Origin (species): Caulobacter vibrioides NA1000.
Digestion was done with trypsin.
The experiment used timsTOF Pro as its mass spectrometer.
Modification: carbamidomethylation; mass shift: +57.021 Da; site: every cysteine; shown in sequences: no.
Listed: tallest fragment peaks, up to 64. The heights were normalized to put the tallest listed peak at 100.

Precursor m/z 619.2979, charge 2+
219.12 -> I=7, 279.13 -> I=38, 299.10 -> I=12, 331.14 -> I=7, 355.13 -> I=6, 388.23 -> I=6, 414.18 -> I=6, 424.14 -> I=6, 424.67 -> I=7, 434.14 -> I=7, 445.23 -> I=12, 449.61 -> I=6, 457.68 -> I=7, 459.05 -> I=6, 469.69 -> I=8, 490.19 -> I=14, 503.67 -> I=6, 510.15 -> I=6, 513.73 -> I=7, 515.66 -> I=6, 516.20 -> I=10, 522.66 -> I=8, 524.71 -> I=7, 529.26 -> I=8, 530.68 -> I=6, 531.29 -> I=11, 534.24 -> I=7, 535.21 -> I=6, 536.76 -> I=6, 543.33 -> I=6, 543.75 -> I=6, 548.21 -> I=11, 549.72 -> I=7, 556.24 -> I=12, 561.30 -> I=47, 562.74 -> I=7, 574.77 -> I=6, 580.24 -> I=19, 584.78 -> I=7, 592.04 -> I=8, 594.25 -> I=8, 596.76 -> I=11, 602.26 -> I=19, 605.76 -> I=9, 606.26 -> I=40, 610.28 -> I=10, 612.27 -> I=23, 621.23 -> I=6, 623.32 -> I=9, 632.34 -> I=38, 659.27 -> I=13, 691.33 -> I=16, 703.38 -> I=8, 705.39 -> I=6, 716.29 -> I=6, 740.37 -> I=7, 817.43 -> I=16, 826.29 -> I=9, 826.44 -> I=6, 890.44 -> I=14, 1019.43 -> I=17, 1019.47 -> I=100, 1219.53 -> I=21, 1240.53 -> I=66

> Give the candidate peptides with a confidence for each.
AFSDNAAGPKPY
Confidence in the match: 99%

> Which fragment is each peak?
y2 (279.13) | b5 (535.21) | y5 (561.30) | y11-H2O²⁺ (574.77) | b6 (606.26) | y6 (632.34) | b7-H2O (659.27) | y7 (703.38) | b8-H2O (716.29) | y8 (817.43) | y10 (1019.47)

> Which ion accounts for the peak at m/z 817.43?
m/z 817.43 is assigned as y8, that is, the last 8 residues (NAAGPKPY), charge 1+.

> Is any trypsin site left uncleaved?
It has none.